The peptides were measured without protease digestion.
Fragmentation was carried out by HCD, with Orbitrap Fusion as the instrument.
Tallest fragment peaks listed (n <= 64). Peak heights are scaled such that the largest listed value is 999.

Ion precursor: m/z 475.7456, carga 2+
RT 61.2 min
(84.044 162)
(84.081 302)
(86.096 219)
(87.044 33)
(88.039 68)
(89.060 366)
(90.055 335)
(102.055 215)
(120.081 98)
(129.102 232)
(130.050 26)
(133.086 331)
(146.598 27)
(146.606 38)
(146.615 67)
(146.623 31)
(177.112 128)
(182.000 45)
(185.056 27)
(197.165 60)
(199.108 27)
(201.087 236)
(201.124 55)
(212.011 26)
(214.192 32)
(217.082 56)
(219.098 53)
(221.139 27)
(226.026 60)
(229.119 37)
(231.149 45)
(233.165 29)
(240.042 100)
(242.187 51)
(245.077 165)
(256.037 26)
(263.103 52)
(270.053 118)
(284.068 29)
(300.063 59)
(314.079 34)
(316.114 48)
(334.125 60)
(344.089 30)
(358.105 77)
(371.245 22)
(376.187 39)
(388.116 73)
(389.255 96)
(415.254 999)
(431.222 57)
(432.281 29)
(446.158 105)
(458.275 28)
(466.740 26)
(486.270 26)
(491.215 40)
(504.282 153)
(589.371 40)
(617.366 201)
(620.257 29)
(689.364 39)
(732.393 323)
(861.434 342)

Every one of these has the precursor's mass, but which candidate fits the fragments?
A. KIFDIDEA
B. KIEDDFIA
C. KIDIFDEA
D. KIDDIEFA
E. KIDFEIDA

A; KIFDIDEA.

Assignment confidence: near certain, 99%
Fragment annotation: imm E-H2O 84.044 | imm K-NH3 84.081 | imm L/I 86.096 | imm D 88.039 | y1 90.055 | imm E 102.055 | imm F 120.081 | y2-H2O 201.087 | a2 214.192 | y2 219.098 | b2 242.187 | y3-H2O 316.114 | y3 334.125 | b3-H2O 371.245 | int. IFD 376.187 | b3 389.255 | b7++ 431.222 | p-H2O++ 466.740 | b4-H2O 486.270 | int. FDID 491.215 | b4 504.282 | a5 589.371 | b5 617.366 | b6 732.393 | b7 861.434